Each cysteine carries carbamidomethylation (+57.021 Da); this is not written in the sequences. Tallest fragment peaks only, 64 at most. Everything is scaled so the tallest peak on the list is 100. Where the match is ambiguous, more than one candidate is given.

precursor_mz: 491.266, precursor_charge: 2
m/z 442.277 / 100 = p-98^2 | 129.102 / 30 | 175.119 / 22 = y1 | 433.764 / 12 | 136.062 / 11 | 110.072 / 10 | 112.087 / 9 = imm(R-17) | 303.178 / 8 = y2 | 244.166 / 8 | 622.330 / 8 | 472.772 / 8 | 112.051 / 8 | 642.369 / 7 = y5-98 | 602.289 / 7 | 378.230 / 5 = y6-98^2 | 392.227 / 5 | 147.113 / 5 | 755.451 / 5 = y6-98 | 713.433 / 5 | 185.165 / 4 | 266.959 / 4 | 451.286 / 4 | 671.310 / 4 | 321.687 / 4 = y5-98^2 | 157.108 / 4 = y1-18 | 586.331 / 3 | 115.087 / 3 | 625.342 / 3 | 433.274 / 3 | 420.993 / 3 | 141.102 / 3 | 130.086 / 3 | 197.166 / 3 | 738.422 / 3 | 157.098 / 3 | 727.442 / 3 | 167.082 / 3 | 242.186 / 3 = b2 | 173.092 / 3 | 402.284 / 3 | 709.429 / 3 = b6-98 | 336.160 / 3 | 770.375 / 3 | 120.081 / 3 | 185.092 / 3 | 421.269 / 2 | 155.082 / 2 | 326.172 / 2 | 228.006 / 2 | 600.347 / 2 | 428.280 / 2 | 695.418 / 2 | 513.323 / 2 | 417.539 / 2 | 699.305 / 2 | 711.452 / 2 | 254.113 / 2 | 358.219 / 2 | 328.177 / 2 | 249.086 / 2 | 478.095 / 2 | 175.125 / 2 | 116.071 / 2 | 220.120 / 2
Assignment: KLQKT[Phospho]QR
How sure: 99%
Elemental formula: C38H73N14O14P | Share of listed intensity explained: 43% | Source protein: Schlafen family member 13 (SLFN13, Q68D06) | Residues: 33-39 | Species: Homo sapiens | Measured neutral mass: 980.517 Da

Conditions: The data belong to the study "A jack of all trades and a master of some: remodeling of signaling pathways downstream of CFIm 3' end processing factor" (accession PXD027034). Derived from Homo sapiens. Sample conditions: material: cultured cells (cell line). Source instrument: Q Exactive HF.